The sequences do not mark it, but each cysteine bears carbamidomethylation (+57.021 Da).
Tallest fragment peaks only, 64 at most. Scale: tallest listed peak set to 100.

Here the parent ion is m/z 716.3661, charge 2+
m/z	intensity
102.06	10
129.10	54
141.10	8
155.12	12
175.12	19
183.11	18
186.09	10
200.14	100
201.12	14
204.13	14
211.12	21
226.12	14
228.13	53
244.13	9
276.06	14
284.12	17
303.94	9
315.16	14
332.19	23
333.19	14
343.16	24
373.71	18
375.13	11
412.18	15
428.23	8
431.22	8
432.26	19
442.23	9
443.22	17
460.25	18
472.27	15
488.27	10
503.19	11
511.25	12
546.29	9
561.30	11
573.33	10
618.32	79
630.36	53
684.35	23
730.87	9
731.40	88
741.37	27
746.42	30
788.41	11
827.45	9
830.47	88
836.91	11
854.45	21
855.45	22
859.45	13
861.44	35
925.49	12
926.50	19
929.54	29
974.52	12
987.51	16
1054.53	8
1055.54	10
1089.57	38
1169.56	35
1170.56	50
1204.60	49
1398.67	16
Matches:
#1 NLDCVVTGLQQGK (confidence 99%)
Mods: only the fixed ones
Chemical formula: C59H102N18O21S
Calculated monoisotopic mass: 1430.7188 Da
Error: -0.8 ppm
Bond coverage: 10 of 12
From protein: Titin (Ttn, A2ASS6)
Protein's organism: Mus musculus
Precursor neutral mass: 1430.718 Da
Residues the ladder does not order: N1-L2, G12-K13
Assignments: 204.13 y(2) +GK | 332.19 y(3) +Q | 460.25 y(4) +Q | 573.33 y(5) +L | 630.36 y(6) +G | 731.40 y(7) +T | 830.47 y(8) +V | 929.54 y(9) +V | 1089.57 y(10) +C | 1204.60 y(11) +D | 228.13 b(2) +NL | 343.16 b(3) +D | 503.19 b(4) +C | 129.10 y(1)-H2O | 443.22 y(4)-NH3 | 200.14 a(2) | 315.16 a(3) | 183.11 int(VT-H2O) | 186.09 int(QG) | 201.12 int(VT) | 276.06 int(DC) | 375.13 int(DCV)
Likely also present: ARPFPDGLAEDIDKGEVSAR (3+), giving 175.12 y(1) | 333.19 y(3) | 432.26 y(4) | 472.27 b(4) | 561.30 y(5) | 618.32 y(6) | 741.37 b(7) | 746.42 y(7) | 854.45 b(8) | 861.44 y(8) | 925.49 b(9) | 974.52 y(9) | 1054.53 b(10) | 1169.56 b(11)

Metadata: Origin (species): Mus musculus. The proteins were cleaved with trypsin. Precursors were fragmented using HCD; instrument: Q Exactive HF.